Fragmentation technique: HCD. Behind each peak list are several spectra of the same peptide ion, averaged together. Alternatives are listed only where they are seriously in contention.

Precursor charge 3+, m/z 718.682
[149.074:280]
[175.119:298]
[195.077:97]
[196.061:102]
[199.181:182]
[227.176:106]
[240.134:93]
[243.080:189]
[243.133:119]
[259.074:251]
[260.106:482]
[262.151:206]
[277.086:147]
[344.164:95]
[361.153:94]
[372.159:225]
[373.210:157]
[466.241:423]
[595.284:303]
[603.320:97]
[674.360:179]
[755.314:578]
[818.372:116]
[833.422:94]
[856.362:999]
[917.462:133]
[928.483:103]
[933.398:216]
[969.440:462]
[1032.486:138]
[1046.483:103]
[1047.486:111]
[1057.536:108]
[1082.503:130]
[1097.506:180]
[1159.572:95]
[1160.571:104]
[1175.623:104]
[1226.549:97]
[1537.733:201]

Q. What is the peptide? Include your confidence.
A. MQTQKPTLEQLTC[Carbamidomethyl]EGAYR
Confidence in the match: 0.99
Lower-ranked matches: none

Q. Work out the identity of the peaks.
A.
175.12,y1
243.08,b2-NH3
243.13,int(LE)
260.11,b2
361.15,b3
466.24,y4
595.28,y5
755.31,y6
833.42,y14²⁺
856.36,y7
969.44,y8
1057.54,b9
1097.51,y9
1226.55,y10
1537.73,y13

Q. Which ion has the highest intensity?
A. m/z 856.362 is assigned as y7, that is, the last 7 residues (TCEGAYR), charge 1+.

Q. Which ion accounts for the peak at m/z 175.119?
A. The peak at m/z 175.119 comes from y1, that is, the last residue (R), charge 1+.

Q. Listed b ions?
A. b2, b3 and b9.